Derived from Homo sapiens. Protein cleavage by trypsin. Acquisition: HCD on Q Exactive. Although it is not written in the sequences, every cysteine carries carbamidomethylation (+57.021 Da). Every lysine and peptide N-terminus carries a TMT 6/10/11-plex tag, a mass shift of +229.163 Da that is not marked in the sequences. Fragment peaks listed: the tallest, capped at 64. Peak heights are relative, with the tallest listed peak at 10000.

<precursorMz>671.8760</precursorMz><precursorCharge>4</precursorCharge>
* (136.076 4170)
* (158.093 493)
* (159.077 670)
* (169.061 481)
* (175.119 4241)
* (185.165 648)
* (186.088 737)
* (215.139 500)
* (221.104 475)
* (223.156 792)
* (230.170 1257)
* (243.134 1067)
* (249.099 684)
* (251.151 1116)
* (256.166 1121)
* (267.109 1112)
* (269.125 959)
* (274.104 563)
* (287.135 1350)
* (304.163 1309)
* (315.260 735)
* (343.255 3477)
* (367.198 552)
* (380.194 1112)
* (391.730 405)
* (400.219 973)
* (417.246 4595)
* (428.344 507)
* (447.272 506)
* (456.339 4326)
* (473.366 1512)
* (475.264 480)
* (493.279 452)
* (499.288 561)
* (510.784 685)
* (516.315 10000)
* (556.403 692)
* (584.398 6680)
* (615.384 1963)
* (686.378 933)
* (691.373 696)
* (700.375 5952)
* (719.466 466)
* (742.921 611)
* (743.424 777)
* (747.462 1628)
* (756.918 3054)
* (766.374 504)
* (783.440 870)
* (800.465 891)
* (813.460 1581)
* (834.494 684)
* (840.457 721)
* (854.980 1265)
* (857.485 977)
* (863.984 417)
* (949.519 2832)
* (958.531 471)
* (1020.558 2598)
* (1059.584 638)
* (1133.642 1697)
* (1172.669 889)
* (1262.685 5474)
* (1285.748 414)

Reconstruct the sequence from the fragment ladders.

The neutral mass of the precursor (m/z 671.8760, 4+) is 2683.475 Da.

In the y series, reading runs from the C-terminus and begins at water plus a proton (19.018):
y1 175.119: +156.101 = R
y2 304.163: +129.044 = E
y3 417.246: +113.083 = L/I
y4 516.315: +99.069 = V
y5 615.384: +99.069 = V
y7 800.465: +185.081 = possibly A + N, or G + Q (order not shown)
y8 857.485: +57.020 = G
y9 958.531: +101.046 = T
y10 1059.584: +101.053 = T
y11 1172.669: +113.085 = L/I
y12 1285.748: +113.079 = L/I
From the last y ion up to MH+: 1398.73 = residues left unassigned

The b series is read from the N-terminus and starts from a proton (1.007):
b1 343.255: +342.248 = L/I with the terminal +229.16
b2 456.339: +113.084 = L/I
b3 584.398: +128.059 = Q
b4 747.462: +163.064 = Y
b5 834.494: +87.032 = S
b6 949.519: +115.025 = D
b7 1020.558: +71.039 = A
b8 1133.642: +113.084 = L/I
b9 1262.685: +129.043 = E

Across the two ladders, b 1262.685 to the complement of y 1285.748: 137.06 = H

These steps get as far as LLQYSDALEHLLTTG<185.081>VVLER, leaving the gaps open. L is written for L/I.

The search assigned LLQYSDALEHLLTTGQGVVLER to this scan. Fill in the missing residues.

The gap of 185.081 is QG, calculated 185.080.
The whole peptide comes to 2683.475 Da, against 2683.475 measured.

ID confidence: 99%
Fragment assignments: Y immonium = 136.076, y1-NH3 = 158.093, int(TG) = 159.077, y1 = 175.119, int(GQ) = 186.088, int(LT) = 215.139, int(HL-CO) = 223.156, intact tag = 230.170, int(LE) = 243.134, int(EH-H2O) = 249.099, int(HL) = 251.151, int(GVV) = 256.166, int(EH) = 267.109, int(SDA) = 274.104, y2-NH3 = 287.135, y2 = 304.163, a1 = 315.260, b1 = 343.255, int(LEH) = 380.194, y7-H2O(2+) = 391.730, y3-NH3 = 400.219, y3 = 417.246, a2 = 428.344, b2 = 456.339, int(LEHL) = 493.279, y4-NH3 = 499.288, y4 = 516.315, a3 = 556.403, b3 = 584.398, y5 = 615.384, b10-H2O(2+) = 691.373, b10(2+) = 700.375, a4 = 719.466, b4 = 747.462, b11(2+) = 756.918, y7-NH3 = 783.440, y7 = 800.465, b12(2+) = 813.460, b5 = 834.494, y8-NH3 = 840.457, b13-H2O(2+) = 854.980, y8 = 857.485, b13(2+) = 863.984, b6 = 949.519, y9 = 958.531, b7 = 1020.558, y10 = 1059.584, b8 = 1133.642, y11 = 1172.669, b9 = 1262.685, y12 = 1285.748